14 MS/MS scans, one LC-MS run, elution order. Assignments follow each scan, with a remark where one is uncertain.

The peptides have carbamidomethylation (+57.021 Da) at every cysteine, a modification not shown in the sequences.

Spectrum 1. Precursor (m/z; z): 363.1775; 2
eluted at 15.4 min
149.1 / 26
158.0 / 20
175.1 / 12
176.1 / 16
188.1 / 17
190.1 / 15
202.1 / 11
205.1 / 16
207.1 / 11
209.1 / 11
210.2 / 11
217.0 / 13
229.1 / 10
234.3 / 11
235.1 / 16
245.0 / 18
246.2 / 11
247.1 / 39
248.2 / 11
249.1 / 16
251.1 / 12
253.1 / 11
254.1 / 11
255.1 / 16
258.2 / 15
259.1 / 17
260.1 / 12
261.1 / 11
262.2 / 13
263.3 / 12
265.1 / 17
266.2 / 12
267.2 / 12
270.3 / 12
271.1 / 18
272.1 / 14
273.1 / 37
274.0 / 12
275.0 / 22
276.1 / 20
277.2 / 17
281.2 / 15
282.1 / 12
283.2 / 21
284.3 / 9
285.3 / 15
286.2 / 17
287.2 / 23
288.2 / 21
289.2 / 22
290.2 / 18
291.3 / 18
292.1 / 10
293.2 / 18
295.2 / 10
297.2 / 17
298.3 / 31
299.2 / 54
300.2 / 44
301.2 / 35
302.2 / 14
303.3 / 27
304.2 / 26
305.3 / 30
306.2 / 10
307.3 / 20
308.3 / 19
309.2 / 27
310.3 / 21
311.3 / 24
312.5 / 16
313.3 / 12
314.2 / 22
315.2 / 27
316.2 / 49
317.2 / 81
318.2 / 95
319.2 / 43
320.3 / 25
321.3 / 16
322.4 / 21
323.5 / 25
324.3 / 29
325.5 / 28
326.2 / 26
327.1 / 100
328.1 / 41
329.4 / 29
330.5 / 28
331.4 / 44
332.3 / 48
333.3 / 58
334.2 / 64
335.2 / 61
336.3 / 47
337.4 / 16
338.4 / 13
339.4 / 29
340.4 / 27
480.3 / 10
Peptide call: not identified

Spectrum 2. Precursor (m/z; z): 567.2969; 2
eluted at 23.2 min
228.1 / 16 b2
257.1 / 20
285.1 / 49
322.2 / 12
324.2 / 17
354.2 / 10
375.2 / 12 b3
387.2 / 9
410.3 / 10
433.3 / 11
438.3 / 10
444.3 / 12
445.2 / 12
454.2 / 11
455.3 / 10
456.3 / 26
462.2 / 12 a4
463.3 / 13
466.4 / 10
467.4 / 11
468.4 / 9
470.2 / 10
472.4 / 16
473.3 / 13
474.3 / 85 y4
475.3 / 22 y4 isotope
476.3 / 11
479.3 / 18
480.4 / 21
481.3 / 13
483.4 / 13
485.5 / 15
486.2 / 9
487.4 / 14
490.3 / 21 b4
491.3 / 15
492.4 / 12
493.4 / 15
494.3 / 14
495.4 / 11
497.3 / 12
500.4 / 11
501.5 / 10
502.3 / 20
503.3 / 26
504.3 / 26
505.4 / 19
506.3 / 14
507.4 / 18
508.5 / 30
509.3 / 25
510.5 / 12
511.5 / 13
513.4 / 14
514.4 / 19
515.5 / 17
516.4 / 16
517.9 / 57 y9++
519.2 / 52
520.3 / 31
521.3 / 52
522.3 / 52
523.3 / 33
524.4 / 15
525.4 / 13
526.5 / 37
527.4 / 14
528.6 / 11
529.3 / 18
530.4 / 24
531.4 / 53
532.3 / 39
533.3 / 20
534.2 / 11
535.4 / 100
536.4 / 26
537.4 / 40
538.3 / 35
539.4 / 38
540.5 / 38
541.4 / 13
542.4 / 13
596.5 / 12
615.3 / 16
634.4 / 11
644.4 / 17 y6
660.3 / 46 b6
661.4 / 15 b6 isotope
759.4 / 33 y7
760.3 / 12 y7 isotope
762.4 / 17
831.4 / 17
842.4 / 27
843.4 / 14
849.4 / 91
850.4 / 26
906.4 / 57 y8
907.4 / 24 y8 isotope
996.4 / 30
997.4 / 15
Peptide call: VKM[+15.9949]DAVPTEK [0.80]

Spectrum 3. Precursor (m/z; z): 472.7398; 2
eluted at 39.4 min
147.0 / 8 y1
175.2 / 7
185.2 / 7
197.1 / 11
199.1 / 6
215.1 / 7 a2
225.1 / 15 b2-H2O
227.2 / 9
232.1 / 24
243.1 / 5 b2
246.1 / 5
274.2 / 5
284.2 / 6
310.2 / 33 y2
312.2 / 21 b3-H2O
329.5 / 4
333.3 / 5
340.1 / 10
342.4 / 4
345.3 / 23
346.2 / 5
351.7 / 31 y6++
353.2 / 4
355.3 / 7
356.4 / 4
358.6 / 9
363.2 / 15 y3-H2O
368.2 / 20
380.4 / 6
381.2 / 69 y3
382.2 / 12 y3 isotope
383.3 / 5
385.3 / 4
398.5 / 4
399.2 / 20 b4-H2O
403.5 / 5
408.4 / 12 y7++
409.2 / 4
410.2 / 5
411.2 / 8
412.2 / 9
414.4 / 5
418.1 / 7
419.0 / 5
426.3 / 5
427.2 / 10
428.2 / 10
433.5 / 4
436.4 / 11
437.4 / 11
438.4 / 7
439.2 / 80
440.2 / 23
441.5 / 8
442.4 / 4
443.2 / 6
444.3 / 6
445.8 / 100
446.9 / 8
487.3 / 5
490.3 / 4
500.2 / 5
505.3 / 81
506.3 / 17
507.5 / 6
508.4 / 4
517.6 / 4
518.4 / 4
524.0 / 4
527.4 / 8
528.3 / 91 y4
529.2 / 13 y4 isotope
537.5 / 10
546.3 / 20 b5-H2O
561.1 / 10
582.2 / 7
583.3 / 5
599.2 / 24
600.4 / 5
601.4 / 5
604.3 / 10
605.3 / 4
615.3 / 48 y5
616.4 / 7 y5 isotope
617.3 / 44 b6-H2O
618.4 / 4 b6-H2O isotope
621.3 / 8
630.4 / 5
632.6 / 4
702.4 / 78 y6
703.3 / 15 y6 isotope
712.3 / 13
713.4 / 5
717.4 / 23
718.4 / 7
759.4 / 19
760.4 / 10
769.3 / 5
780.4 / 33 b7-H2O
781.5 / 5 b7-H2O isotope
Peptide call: EISSFAYK [0.99]

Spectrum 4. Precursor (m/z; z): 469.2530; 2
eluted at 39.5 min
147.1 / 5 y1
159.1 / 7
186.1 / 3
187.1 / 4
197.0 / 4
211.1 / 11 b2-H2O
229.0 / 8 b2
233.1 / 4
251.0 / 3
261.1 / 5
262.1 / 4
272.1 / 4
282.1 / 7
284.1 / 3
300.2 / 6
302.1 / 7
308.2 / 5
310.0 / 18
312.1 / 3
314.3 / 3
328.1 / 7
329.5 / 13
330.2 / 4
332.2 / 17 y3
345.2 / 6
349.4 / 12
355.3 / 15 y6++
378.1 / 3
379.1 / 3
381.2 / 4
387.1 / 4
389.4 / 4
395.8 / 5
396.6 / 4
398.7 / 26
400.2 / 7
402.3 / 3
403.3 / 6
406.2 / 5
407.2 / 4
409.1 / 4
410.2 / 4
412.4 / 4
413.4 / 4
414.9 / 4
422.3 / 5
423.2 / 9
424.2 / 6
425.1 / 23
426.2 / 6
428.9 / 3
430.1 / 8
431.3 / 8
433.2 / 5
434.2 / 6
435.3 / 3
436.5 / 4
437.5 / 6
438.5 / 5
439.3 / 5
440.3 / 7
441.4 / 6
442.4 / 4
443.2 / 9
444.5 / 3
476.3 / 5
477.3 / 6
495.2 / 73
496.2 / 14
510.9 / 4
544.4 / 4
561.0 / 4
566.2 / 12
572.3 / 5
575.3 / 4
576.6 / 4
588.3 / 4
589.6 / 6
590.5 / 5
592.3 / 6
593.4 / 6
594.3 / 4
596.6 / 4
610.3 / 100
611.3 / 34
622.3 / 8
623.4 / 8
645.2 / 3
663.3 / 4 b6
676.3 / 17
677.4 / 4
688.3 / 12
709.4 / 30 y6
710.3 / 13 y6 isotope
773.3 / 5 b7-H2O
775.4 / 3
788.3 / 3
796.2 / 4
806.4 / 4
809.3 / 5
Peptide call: LDDYVGKK [0.90]

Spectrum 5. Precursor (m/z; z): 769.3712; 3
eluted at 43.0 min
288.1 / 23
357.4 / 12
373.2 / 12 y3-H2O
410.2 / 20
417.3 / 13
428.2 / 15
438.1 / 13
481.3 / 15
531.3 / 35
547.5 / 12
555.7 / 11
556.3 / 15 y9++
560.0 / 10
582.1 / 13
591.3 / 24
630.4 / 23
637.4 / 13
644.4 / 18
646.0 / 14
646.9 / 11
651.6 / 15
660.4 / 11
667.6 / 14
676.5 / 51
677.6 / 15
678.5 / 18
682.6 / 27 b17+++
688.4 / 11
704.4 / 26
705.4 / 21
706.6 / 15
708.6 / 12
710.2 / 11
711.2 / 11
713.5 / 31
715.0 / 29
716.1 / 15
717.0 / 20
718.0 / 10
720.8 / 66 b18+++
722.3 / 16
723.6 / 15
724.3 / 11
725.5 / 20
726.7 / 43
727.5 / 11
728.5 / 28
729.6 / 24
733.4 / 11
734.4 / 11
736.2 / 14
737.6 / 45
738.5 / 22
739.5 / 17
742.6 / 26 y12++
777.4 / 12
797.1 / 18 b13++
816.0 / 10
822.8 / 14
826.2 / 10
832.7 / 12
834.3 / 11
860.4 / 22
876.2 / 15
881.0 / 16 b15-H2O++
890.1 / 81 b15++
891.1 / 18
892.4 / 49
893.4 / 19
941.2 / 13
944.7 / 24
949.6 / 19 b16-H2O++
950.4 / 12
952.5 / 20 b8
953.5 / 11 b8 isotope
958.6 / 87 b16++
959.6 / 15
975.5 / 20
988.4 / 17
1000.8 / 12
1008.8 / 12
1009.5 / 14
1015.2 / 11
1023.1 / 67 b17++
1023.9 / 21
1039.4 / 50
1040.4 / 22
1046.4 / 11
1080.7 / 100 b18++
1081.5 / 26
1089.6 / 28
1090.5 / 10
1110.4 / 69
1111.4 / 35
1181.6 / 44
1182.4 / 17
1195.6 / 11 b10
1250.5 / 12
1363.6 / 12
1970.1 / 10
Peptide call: [-17.0265]-QLEELRAENEQLRGEHEDK [0.65]

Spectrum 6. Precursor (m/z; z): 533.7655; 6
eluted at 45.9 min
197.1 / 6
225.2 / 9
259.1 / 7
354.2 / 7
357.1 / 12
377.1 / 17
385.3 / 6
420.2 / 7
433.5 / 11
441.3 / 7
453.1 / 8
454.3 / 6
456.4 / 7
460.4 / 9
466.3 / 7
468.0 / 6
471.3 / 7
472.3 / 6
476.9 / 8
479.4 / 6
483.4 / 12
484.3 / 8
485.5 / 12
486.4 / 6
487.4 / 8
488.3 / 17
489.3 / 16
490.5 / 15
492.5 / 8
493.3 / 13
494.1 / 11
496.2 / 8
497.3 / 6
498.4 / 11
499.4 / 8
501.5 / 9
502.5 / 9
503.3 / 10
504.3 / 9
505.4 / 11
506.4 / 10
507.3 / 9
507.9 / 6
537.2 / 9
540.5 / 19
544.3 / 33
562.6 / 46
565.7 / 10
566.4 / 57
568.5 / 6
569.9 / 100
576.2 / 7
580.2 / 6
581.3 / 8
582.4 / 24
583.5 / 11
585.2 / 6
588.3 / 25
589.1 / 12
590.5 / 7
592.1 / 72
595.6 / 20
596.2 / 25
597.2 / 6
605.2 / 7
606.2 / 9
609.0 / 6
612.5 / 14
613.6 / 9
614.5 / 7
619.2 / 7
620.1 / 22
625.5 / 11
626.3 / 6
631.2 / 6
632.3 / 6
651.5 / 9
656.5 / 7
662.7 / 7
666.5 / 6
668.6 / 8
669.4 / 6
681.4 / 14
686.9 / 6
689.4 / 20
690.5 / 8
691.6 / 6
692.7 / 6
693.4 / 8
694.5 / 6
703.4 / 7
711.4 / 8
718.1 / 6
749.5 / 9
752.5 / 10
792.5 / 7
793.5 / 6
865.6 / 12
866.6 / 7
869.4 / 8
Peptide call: unknown

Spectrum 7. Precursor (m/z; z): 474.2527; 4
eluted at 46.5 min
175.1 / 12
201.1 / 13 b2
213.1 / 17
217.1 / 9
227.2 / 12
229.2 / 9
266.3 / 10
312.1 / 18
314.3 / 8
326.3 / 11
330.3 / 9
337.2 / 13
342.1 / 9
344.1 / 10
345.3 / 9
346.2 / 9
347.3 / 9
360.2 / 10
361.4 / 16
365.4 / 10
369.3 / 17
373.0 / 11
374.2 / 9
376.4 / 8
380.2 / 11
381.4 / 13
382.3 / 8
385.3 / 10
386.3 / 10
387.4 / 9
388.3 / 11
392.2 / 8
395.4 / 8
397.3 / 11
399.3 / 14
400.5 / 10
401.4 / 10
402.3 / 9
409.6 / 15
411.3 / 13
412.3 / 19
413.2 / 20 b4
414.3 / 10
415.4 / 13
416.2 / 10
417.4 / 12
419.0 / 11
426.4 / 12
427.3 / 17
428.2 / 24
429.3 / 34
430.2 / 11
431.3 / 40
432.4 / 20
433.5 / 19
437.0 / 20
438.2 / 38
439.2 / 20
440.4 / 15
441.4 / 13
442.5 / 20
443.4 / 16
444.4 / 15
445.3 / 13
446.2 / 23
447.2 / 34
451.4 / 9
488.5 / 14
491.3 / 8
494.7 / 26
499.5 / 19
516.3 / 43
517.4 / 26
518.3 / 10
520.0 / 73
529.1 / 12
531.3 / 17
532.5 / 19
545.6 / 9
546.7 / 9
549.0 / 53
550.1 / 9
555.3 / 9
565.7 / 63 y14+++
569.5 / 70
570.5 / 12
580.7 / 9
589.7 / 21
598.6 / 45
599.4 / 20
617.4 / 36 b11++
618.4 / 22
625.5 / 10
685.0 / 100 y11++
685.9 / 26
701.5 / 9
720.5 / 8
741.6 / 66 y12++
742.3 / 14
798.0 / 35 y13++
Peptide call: VTVLLPVDHVCHTEFK [0.50]

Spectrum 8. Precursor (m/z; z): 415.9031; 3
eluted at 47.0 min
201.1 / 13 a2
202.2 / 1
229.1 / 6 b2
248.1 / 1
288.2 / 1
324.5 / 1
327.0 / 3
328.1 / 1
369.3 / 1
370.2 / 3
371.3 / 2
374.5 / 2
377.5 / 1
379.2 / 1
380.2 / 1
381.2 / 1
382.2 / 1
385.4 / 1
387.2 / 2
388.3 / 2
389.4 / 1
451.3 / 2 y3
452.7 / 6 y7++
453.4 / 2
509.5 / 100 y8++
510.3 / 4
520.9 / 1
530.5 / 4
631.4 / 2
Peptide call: DILRPAEYIR [0.85]

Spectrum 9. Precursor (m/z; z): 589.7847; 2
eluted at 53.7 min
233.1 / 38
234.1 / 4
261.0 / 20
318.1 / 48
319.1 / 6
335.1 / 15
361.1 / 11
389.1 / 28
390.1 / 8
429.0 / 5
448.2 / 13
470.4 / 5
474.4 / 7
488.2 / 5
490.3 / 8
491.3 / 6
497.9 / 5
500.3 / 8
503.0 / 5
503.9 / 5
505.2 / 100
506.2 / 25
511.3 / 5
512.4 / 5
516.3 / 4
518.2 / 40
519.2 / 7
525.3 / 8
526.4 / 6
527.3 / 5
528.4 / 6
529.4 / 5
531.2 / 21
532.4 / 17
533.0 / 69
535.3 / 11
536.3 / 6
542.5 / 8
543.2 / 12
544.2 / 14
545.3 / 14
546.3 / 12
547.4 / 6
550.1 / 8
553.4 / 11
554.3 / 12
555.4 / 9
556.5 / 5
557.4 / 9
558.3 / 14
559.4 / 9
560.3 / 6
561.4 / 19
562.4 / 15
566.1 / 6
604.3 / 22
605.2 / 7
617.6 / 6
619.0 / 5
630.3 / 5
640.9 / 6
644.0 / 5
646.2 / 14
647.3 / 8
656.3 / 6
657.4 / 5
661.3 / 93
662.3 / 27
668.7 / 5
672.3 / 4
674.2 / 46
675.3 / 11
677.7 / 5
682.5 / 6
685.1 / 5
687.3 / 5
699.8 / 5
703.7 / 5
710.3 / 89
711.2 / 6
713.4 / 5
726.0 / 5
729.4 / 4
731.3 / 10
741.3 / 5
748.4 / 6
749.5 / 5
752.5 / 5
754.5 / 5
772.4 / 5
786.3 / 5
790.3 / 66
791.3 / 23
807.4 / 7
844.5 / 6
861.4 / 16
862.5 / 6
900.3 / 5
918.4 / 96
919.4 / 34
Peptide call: unknown

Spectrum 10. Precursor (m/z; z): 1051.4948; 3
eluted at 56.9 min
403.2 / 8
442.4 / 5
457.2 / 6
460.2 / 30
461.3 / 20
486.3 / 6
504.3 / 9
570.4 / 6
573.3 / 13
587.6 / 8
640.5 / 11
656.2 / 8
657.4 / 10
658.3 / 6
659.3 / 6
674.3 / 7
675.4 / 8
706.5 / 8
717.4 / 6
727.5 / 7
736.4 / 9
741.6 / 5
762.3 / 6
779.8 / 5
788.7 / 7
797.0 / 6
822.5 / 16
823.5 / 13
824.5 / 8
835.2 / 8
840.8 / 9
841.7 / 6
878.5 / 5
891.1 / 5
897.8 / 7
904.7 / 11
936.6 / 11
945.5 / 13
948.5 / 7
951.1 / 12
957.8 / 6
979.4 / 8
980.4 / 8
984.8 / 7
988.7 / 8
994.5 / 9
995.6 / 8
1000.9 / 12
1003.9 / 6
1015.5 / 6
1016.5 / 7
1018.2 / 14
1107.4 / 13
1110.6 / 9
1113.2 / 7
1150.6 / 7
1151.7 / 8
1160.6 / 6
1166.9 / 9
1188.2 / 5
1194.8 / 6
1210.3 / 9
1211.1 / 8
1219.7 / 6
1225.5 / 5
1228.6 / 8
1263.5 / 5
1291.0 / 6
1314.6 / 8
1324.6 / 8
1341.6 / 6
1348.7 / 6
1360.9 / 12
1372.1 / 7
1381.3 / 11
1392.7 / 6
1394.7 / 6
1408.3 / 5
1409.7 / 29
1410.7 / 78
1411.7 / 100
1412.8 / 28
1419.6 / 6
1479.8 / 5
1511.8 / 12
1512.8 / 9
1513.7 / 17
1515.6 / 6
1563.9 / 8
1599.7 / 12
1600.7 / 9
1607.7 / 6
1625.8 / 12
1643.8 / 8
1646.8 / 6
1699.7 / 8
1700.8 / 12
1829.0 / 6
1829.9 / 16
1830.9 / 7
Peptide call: unidentified

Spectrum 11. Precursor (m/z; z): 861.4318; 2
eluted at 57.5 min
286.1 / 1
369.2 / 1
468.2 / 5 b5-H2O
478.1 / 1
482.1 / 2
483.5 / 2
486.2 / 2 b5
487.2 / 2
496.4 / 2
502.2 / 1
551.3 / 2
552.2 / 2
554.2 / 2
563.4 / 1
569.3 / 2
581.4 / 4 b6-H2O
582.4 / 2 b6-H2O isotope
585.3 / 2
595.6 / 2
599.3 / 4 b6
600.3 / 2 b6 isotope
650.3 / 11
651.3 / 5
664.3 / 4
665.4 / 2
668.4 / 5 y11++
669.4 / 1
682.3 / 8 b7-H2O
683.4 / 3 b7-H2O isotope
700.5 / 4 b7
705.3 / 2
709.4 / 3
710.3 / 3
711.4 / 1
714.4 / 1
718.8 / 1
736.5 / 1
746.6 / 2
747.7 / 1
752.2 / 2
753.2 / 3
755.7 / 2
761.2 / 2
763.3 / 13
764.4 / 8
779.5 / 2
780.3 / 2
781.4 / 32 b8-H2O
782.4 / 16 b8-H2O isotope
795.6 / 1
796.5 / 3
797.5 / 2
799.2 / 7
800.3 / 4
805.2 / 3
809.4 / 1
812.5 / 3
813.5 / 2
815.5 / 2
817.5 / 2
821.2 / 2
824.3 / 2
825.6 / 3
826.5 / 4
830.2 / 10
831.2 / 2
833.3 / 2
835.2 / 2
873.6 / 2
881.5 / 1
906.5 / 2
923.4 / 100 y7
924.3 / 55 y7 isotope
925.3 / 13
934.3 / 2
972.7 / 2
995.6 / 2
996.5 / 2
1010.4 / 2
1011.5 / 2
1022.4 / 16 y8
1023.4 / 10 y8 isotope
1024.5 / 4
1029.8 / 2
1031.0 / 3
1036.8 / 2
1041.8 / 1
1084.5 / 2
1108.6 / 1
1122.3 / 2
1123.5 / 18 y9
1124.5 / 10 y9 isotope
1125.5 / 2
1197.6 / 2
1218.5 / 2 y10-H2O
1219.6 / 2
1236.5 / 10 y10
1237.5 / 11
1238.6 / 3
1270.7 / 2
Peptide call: ADVTVLTVPNCFTER [0.99]

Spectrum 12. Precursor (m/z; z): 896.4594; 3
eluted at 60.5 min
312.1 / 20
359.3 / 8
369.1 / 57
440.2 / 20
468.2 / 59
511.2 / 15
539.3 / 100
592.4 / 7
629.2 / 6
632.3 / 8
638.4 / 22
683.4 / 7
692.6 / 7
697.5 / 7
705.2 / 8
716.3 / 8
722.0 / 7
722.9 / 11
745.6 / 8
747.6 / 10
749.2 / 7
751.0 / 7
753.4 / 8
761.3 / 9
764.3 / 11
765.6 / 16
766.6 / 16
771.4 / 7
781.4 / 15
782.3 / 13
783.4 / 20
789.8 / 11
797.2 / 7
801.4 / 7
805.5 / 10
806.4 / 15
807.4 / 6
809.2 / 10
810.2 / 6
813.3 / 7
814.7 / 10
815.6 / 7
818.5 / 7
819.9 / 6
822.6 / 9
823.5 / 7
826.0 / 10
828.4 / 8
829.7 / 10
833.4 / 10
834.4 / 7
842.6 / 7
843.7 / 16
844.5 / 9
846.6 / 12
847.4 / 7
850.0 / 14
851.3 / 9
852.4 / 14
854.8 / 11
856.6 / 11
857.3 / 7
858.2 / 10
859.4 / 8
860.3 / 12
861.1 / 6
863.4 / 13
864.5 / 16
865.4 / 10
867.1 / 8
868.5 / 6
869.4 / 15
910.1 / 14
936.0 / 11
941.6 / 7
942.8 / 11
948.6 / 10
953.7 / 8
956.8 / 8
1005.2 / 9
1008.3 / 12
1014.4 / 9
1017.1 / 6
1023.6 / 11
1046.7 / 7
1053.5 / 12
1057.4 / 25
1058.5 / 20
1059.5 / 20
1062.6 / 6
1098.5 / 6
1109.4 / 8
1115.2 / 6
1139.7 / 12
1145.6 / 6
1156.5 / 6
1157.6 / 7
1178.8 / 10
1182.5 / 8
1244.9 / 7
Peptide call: unknown

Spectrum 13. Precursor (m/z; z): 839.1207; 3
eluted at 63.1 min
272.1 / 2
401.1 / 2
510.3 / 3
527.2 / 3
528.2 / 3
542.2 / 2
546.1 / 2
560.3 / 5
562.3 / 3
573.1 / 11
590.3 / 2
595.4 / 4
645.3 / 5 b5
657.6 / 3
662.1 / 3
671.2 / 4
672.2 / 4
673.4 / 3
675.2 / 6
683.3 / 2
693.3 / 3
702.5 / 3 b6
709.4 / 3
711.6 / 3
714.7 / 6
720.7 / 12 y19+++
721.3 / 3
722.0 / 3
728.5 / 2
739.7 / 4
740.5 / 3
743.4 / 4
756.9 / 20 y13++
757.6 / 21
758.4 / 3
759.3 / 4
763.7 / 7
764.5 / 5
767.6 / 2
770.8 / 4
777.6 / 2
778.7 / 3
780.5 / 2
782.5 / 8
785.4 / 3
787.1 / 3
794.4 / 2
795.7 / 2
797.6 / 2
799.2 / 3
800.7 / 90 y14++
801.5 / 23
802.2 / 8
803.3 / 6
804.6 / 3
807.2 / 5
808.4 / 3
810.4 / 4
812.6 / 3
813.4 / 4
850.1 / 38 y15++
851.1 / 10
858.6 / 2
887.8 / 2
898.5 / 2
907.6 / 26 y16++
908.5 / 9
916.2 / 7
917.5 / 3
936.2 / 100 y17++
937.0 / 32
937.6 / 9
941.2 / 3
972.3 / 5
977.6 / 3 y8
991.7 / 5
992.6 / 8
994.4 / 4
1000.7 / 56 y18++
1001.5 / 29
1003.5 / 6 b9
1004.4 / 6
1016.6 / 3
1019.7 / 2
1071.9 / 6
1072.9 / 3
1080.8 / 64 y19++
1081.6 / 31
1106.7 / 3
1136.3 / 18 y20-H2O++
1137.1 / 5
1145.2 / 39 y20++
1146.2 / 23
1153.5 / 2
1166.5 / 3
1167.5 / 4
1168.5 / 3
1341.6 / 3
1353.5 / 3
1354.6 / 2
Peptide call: LLECEGDVSPILVLRPTEAYLK [0.99]

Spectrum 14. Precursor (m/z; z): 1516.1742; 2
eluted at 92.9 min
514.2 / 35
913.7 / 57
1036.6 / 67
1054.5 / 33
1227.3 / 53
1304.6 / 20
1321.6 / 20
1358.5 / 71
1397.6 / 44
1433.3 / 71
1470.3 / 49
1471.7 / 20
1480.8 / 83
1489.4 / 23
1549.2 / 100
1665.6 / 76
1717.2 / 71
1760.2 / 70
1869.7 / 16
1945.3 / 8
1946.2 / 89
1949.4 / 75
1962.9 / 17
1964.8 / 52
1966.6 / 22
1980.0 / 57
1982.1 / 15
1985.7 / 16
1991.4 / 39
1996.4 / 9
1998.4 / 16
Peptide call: no confident match

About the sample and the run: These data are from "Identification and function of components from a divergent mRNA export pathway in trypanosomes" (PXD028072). Sampled organism(s): Trypanosoma cruzi Dm28c. The sample: strain: Dm28c; genotype: wild type. Digestion: trypsin. Instrument used: LTQ Orbitrap XL ETD. The fragment scans are low resolution (about ±0.5 m/z).